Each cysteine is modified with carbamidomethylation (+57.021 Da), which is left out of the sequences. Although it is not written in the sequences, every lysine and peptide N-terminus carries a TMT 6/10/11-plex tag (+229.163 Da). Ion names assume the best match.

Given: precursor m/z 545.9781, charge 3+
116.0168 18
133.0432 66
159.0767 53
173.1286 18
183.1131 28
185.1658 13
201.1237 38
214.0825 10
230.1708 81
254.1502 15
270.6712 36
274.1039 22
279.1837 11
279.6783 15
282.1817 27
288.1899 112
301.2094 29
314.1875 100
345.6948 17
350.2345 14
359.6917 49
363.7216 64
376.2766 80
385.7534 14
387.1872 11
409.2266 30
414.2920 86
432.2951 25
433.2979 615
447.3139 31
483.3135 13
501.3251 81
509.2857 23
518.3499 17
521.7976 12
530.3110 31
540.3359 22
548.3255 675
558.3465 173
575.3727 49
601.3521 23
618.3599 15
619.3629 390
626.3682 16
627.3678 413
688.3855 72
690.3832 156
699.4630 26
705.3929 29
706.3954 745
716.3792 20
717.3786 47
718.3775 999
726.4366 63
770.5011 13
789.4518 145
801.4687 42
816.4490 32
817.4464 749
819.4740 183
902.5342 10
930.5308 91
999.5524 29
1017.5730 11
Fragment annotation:
718.3775,b5
817.4464,b6
706.3954,y5
548.3255,y3
433.2979,y2
619.3629,y4
819.4740,y6
558.3465,b4
690.3832,a5
789.4518,a6
930.5308,b7
414.2920,b2
501.3251,b3
230.1708,tag ion
376.2766,y1
688.3855,y5-18
133.0432,immonium C(cam)
159.0767,internal-SA
801.4687,y6-18
201.1237,internal-IS
530.3110,y3-18
999.5524,b8-18
301.2094,b1
183.1131,internal-IS-18
601.3521,y4-18
274.1039,internal-SAD
540.3359,b4-18
173.1286,internal-IS-28
483.3135,b3-18
387.1872,internal-LSAD
902.5342,a7
Interpretation: AISGCVLSADGK
Estimated confidence: 99%
Competing matches: none in contention
Chemical formula: C64[13C]8H124N16[15N]2O22S | Monoisotopic mass: 1634.9067 Da | Error: +3.5 ppm | Cleavages seen: 11 of 11 | Order taken from the database: none

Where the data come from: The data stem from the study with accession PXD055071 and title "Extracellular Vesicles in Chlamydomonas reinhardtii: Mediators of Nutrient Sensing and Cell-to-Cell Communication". Material from Chlamydomonas reinhardtii was analysed. Protease used: trypsin. The peptide ions were fragmented by HCD; the mass spectrometer was Orbitrap Fusion.